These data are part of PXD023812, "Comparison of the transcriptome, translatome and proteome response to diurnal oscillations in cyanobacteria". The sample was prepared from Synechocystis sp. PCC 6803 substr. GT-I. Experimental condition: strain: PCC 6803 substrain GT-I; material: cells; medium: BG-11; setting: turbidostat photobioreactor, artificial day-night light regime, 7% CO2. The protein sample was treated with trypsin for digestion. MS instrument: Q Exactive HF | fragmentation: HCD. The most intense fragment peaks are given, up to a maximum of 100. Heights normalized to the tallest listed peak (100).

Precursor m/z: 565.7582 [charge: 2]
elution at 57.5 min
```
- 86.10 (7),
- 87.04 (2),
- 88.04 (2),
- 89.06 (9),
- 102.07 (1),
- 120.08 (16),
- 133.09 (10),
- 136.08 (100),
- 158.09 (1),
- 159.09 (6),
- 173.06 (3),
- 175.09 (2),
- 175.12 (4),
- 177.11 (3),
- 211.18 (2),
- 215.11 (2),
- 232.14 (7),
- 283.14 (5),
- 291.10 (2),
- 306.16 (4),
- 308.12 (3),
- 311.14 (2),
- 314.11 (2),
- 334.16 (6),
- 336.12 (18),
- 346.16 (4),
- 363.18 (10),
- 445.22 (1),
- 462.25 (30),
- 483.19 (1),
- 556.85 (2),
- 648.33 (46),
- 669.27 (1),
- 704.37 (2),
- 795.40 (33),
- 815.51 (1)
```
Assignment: DGYFWVMGR
P(correct): 99%
Other contenders: none in contention
Modifications: none; Monoisotopic mass: 1129.5015 Da; Precursor mass error: +0.3 ppm; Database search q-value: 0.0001; Stretches of unproven order: D1-G2
Ions assigned: 88.04 = a1; 120.08 = imm(F); 136.08 = imm(Y); 158.09 = y1-NH3; 159.09 = imm(W); 173.06 = b2; 175.12 = y1; 215.11 = y2-NH3; 232.14 = y2; 283.14 = YF-CO internal; 306.16 = FW-CO internal; 308.12 = a3; 311.14 = YF internal; 334.16 = FW internal; 336.12 = b3; 346.16 = y3-NH3; 363.18 = y3; 445.22 = y4-NH3; 462.25 = y4; 483.19 = b4; 648.33 = y5; 669.27 = b5; 795.40 = y6